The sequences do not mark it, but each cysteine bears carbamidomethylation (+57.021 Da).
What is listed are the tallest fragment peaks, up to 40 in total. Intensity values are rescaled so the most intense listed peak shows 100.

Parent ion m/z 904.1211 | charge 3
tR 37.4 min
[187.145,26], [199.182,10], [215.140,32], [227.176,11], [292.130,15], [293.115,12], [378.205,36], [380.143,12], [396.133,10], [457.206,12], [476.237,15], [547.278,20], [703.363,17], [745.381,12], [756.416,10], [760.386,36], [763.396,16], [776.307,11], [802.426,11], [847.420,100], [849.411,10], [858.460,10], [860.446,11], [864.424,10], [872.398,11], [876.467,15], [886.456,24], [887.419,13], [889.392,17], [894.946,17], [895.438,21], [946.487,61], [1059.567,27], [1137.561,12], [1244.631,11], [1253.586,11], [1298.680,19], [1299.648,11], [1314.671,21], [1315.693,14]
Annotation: 476.237 is y4; 547.278 is y5 +A; 703.363 is y7 +GV; 760.386 is y8 +G; 847.420 is y9 +S; 946.487 is y10 +V; 1059.567 is y11 +L; 1244.631 is y13 +GQ; 215.140 is b2 +TI; 378.205 is b3 +Y; 763.396 is b7; 1314.671 is y14-NH3; 745.381 is b7-H2O; 858.460 is b8-H2O; 187.145 is a2; 457.206 is int(PSSGQ)
Putative peptide: TIYISGQIGM[Oxidation]DPSSGQLVSGGVAEEAK, 90%
Modifications: oxidation on M10
Theoretical neutral mass: 2709.3167 Da
Backbone bonds with an ion: 11 of 26
Precursor neutral mass: 2709.341 Da

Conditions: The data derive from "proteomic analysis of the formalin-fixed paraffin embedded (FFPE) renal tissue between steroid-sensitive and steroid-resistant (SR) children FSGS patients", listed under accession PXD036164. The sample analysed here came from Homo sapiens. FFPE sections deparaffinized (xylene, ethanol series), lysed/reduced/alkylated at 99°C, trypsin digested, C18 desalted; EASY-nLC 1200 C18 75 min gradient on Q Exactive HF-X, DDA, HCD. Recorded for this sample: material: kidney biopsy, formalin-fixed paraffin-embedded; clinical group: focal segmental glomerulosclerosis (children). Digested with trypsin. Dissociation method: HCD.